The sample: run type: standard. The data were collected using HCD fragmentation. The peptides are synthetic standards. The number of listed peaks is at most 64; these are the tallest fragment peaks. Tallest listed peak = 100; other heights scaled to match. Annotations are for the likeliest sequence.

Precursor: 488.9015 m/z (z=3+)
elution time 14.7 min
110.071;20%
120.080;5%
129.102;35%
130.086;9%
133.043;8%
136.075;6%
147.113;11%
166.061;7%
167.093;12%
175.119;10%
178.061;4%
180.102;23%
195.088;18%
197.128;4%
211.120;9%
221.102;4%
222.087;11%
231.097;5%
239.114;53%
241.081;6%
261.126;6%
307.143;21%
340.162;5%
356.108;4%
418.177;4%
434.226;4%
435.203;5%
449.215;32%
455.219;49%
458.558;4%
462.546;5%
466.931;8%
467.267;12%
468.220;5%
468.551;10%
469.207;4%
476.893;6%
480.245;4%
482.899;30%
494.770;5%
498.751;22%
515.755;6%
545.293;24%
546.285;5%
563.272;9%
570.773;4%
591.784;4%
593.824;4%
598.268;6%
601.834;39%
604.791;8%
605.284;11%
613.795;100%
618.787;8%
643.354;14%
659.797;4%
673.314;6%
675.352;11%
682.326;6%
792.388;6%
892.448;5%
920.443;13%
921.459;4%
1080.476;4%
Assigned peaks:
| m/z | ion |
|---|---|
| 613.80 | y9++ |
| 239.11 | b2 |
| 455.22 | y10+++ |
| 129.10 | y1-H2O |
| 482.90 | parent-H2O+++ |
| 498.75 | y7++ |
| 307.14 | y2 |
| 110.07 | imm(H) |
| 605.28 | y9-NH3++ |
| 147.11 | y1 |
| 130.09 | y1-NH3 |
| 563.27 | y8++ |
| 211.12 | a2 |
| 133.04 | imm(C(cam)) |
| 604.79 | y9-H2O++ |
| 136.08 | imm(Y) |
| 598.27 | y4 |
| 515.76 | b8++ |
| 673.31 | y10-H2O++ |
| 682.33 | y10++ |
| 231.10 | internal-TE |
| 435.20 | y3 |
| 340.16 | b3 |
| 434.23 | b7++ |
| 418.18 | y3-NH3 |
| 570.77 | b9-H2O++ |
| 659.80 | b10++ |
| 469.21 | b4 |
| 221.10 | b2-H2O |
Peptide call: THTEERLYQC[Carbamidomethyl]K [high, 99%]
Modified residues: carbamidomethylation on C10
Formula: C61H97N19O21S
Theoretical neutral mass: 1463.6827 Da
Bonds covered: 8 of 10